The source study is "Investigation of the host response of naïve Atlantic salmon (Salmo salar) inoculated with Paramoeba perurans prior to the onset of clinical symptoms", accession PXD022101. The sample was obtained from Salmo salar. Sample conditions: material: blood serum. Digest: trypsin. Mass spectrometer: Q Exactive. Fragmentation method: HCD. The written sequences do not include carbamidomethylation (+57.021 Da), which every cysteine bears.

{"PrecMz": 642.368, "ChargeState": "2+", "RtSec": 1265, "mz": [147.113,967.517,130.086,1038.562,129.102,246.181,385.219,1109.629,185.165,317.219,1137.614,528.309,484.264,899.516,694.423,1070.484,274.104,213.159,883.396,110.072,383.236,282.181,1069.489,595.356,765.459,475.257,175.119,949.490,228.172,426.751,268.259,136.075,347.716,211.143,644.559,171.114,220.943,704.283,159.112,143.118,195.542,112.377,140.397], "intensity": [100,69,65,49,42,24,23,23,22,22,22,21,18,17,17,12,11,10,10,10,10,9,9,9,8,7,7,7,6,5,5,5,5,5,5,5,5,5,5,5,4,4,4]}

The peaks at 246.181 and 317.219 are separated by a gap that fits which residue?
Peak-to-peak difference 71.038; matches alanine (A), residue mass 71.037.

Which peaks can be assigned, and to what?
m/z 147.113: y1
m/z 246.181: y2
m/z 317.219: y3
m/z 899.516: y9
m/z 528.309: y10++
m/z 385.219: b3
m/z 595.356: b5
m/z 694.423: b6
m/z 347.716: b6++
m/z 765.459: b7
m/z 383.236: b7++
m/z 426.751: b8++
m/z 967.517: b9
m/z 484.264: b9++
m/z 1038.562: b10
m/z 1137.614: b11
m/z 129.102: y1-H2O
m/z 130.086: y1-NH3
m/z 228.172: y2-H2O
m/z 475.257: b9-H2O++
m/z 1109.629: a11
m/z 143.118: VA-CO internal
m/z 171.114: VA internal
m/z 185.165: IV-CO internal
m/z 211.143: PI internal
m/z 213.159: IV internal
m/z 274.104: ASD internal

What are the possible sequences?
- LDRPIVASDAVK, 99%

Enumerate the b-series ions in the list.
b3, b5, b6, b7, b8, b9, b10 and b11.

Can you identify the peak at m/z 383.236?
The ion at m/z 383.236 is b7++, corresponding to the first 7 residues (LDRPIVA), charge 2+.